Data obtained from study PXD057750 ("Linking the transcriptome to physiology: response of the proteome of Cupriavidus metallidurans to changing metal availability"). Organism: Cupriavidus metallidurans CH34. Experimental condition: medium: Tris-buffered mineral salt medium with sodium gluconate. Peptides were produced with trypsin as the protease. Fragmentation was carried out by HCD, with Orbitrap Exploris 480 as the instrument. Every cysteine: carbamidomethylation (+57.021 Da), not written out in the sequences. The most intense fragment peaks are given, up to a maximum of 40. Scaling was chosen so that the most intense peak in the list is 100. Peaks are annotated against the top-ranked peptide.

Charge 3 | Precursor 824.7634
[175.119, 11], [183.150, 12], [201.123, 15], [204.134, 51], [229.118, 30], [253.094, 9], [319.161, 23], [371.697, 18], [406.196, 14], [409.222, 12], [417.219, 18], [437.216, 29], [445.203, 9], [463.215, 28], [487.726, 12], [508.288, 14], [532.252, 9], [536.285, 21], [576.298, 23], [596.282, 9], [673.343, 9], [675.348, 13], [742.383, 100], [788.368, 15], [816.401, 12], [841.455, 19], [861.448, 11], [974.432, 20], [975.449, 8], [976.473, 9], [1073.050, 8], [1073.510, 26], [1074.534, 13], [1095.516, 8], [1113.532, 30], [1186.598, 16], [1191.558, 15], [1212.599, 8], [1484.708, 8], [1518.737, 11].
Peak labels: y1 (175.12), a2 (201.12), b2 (229.12), y7 2+ (371.70), y4 (417.22), y5 (532.25), y7 (742.38), y8 (841.46), y20 2+ (1073.05), y14 (1484.71), b14 (1518.74)
Plausible peptides:
1. IDVPTLVLHGDDDQIVPIDNAGR, 0.90
Modifications: none | Elemental formula: C107H174N30O37 | Precursor error: +1.1 ppm | Share of listed intensity explained: 34% | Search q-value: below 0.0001 | Protein match: Non-heme chloroperoxidase (Chloride peroxidase) (CPO-F) (Chloroperoxidase F) (cpo, Q1LCF5)